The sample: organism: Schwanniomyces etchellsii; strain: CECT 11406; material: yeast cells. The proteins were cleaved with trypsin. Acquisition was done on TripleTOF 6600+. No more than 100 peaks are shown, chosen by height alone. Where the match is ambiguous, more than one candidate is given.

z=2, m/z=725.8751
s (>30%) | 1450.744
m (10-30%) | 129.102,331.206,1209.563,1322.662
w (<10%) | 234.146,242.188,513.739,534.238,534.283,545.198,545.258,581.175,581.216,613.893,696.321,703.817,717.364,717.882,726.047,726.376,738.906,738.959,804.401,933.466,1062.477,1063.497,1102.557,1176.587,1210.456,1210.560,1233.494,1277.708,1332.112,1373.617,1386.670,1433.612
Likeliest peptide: KIFEEGDTSLPSK - 0.99
Monoisotopic mass: 1449.7351 Da
Precursor error: +0.4 ppm
Explained intensity: 69%
Cleavages seen: 6 of 12
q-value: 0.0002
Observed mass: 1449.736 Da
Stretches of unproven order: G6-P11, S12-K13
Explained peaks:
| m/z | ion |
|---|---|
| 234.146 | y2 |
| 804.401 | y8 |
| 933.466 | y9 |
| 1062.477 | y10 |
| 1209.563 | y11 |
| 1322.662 | y12 |
| 242.188 | b2 |
| 129.102 | y1-18 |
| 1102.557 | b10-18 |
| 717.364 | precursor-17^2+ |
| 1450.744 | precursor |
| 1210.560 | y11 13C |